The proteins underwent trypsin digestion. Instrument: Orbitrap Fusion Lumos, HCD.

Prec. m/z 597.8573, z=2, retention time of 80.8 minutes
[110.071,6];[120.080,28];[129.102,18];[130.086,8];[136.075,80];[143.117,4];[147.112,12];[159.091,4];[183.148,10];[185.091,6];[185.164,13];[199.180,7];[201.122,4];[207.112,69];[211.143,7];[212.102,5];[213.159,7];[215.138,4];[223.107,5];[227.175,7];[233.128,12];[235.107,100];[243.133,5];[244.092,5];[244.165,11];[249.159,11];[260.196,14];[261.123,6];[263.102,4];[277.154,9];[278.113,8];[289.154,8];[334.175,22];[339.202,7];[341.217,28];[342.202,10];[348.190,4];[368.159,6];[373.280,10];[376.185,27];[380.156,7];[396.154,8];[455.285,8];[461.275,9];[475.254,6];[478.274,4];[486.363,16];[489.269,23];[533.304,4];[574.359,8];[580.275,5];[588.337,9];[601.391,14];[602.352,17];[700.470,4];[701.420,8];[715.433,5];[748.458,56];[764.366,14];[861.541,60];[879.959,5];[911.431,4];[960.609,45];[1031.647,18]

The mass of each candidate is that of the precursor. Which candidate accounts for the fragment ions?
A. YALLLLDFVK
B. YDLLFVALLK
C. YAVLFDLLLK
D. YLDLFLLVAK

Best fit: C
Compare the matched b and y ions: 7 for A, 4 for B, 11 for C and 3 for D.

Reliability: 0.99
Explained peaks: Imm-F = 120.080, y1-H2O = 129.102, y1-NH3 = 130.086, Imm-Y = 136.075, y1 = 147.112, internal VL-CO = 185.164, internal LL-CO = 199.180, a2 = 207.112, internal VL = 213.159, internal LL = 227.175, b2 = 235.107, y2 = 260.196, internal FD = 263.102, b3 = 334.175, internal DLL = 342.202, y3 = 373.280, internal LFD = 376.185, internal DLLL = 455.285, internal VLFD = 475.254, y4 = 486.363, internal LFDL = 489.269, y5 = 601.391, y6 = 748.458, y7 = 861.541, y8 = 960.609, y9 = 1031.647